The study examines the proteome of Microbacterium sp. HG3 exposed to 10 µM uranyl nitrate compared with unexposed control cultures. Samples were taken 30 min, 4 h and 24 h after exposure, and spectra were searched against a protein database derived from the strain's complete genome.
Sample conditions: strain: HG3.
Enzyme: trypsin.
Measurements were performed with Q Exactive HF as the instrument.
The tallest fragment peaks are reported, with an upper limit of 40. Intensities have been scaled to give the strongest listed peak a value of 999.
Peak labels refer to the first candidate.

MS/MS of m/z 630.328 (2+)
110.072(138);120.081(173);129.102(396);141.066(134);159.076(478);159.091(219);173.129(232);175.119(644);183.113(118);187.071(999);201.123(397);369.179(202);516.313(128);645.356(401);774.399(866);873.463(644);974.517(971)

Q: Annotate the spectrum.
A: y1 +R at 175.119, y4 +LVE at 516.313, y5 +E at 645.356, y6 +E at 774.399, y7 +V at 873.463, y8 +T at 974.517, b2 +GE at 187.071, b4-H2O at 369.179, a2 at 159.076, int(VT-CO) at 173.129, int(VT-H2O) at 183.113, int(VT) at 201.123

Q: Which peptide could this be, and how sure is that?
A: {"GEVTVEELVER": "very high, 99%"}